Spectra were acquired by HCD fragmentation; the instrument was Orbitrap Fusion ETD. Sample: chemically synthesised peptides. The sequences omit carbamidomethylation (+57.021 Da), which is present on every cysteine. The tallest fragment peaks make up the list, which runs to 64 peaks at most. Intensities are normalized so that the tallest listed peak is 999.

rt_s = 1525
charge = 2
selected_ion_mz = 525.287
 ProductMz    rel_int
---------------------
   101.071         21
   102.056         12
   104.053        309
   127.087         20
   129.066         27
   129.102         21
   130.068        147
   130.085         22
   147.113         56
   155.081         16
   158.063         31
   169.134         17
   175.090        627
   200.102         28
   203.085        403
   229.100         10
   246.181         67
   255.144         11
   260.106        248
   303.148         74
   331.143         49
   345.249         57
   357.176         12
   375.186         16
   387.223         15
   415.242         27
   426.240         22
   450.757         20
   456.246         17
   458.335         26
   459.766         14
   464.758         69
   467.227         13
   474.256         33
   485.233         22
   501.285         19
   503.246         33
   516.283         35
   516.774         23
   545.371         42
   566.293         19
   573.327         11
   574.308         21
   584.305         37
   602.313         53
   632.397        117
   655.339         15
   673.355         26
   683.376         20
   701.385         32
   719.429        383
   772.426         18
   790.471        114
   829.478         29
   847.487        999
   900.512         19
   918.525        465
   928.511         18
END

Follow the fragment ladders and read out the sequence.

The precursor m/z of 525.287 at charge 2+ translates to a neutral mass of 1048.559 Da.

The y series is read from the C-terminus and starts from water plus a proton (19.018):
y1 147.113: +128.095 = K
y2 246.181: +99.068 = V
y3 345.249: +99.068 = V
y4 458.335: +113.086 = L/I
y5 545.371: +87.036 = S
y6 632.397: +87.026 = S
y7 719.429: +87.032 = S
y8 790.471: +71.042 = A
y9 847.487: +57.016 = G
y10 918.525: +71.038 = A
The gap from the last y ion to the whole peptide (MH+) is 131.04, which corresponds to M

b series, read from the N-terminus, starting from a proton (1.007):
b2 203.085: +202.078 = a gap that could be A + M, or D + S, or T + T
b3 260.106: +57.021 = G
b4 331.143: +71.037 = A

The peptide MAGASSSLVVK is the match, with a theoretical mass of 1048.559 Da. Note that the steps do not separate L from I.

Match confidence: 99%
Assignments:
- y9, 847.487
- a2, 175.090
- y10, 918.525
- b2, 203.085
- y7, 719.429
- imm(M), 104.053
- b3, 260.106
- y6, 632.397
- y8, 790.471
- a4, 303.148
- y2, 246.181
- y3, 345.249
- y1, 147.113
- b4, 331.143
- y5, 545.371
- parent-H2O^2+, 516.283
- y9-H2O, 829.478
- int. AGA, 200.102
- y9-H2O^2+, 415.242
- int. AG, 129.066
- y4, 458.335
- parent-NH3^2+, 516.774
- y1-NH3, 130.085
- int. AG-CO, 101.071
- y1-H2O, 129.102
- y10-H2O^2+, 450.757
- y10-H2O, 900.512
- int. SSSL, 375.186
- y8-NH3^2+, 387.223
- y10^2+, 459.766